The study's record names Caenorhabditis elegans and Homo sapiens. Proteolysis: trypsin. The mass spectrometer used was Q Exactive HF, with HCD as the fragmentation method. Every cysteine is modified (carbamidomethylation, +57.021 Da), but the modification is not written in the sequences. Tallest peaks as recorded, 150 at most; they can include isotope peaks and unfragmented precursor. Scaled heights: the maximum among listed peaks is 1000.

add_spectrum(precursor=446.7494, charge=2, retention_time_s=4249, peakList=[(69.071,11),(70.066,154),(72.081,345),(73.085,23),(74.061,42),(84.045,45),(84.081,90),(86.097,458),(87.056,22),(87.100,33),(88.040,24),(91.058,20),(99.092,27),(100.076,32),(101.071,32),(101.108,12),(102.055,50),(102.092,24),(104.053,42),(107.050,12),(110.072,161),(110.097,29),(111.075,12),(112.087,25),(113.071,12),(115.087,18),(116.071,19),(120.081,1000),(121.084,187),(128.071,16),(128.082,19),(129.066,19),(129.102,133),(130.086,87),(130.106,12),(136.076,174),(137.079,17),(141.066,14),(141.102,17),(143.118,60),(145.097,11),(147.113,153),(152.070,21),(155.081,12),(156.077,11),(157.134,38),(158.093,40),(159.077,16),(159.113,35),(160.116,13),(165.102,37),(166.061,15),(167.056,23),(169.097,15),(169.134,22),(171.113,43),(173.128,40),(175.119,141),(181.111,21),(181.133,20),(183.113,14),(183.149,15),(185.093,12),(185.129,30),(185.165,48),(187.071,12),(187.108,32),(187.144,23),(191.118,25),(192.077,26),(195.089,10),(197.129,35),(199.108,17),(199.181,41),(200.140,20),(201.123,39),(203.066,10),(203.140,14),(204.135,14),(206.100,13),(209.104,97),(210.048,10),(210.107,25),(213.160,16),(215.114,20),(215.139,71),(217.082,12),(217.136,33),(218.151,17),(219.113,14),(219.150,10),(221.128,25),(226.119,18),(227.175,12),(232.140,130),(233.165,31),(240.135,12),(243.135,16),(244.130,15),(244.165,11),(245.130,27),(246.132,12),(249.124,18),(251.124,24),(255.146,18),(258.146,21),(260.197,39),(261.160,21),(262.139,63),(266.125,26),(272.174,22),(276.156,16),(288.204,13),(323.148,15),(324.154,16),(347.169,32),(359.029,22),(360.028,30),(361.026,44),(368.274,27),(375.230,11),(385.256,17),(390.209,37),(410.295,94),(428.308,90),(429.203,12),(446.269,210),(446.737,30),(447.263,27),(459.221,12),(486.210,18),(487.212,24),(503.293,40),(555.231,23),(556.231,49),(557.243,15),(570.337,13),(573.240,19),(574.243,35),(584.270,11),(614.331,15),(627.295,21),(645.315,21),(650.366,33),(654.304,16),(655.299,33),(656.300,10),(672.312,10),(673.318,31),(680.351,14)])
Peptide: ELFLQSR [moderate]
Fragment assignments: 84.05 immonium E-H2O, 86.10 immonium L/I, 87.10 immonium L/I 13C, 101.07 immonium Q, 102.06 a1, 112.09 immonium R-NH3, 120.08 immonium F, 121.08 immonium F 13C, 158.09 y1-NH3, 175.12 y1, 215.14 a2, 243.14 b2, 245.13 y2-NH3, 390.21 b3, 503.29 b4, 614.33 b5-NH3, 650.37 y5